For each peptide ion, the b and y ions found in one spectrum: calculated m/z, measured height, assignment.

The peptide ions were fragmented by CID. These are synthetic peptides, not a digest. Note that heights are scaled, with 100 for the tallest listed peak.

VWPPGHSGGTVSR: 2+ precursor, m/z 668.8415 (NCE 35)
262.151 1 y2+
286.155 2 b2+
332.175 1 y7++
337.674 1 b6++
361.219 1 y3+
381.190 1 b7++
383.208 1 b3+
429.215 1 y9++
438.212 1 b9++
462.267 1 y4+
477.741 1 y10++
480.261 1 b4+
519.289 1 y5+
526.268 100 y11++
537.282 1 b5+
538.270 1 b11++
576.310 1 y6+
581.786 1 b12++
619.307 2 y12++
663.342 1 y7+
674.341 1 b6+
761.373 1 b7+
800.401 1 y8+
818.394 1 b8+
857.422 1 y9+
954.475 3 y10+
976.464 1 b10+
1051.528 6 y11+
1075.532 1 b11+
1162.564 1 b12+

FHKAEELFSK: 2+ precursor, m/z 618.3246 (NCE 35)
234.145 5 y2+
285.135 77 b2+
307.158 1 b5++
312.174 1 y5++
381.213 4 y3+
413.230 10 b3+
476.261 3 y8++
484.267 7 b4+
494.297 11 y4+
501.756 1 b8++
544.790 31 y9++
545.272 31 b9++
613.309 1 b5+
623.340 3 y5+
742.352 9 b6+
752.383 13 y6+
823.420 64 y7+
855.436 7 b7+
951.515 100 y8+
1002.504 11 b8+
1088.573 1 y9+
1089.536 5 b9+

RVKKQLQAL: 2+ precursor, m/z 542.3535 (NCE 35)
203.139 1 y2+
256.177 3 b2+
320.716 1 b5++
331.198 3 y3+
377.258 7 b6++
384.272 16 b3+
414.769 2 y7++
441.288 70 b7++
444.282 2 y4+
464.303 3 y8++
476.806 100 b8++
512.367 16 b4+
572.340 2 y5+
640.425 12 b5+
700.435 6 y6+
753.509 19 b6+
828.530 1 y7+
881.568 3 b7+
927.599 2 y8+
952.605 1 b8+

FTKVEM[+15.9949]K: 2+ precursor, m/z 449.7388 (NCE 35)
147.113 9 y1+
249.123 32 b2+
294.148 77 y2+
303.168 5 b5++
325.681 59 y5++
376.205 66 y6++
376.686 66 b6++
377.218 13 b3+
423.191 34 y3+
476.287 20 b4+
522.259 70 y4+
605.329 78 b5+
650.354 100 y5+
751.402 19 y6+
752.365 22 b6+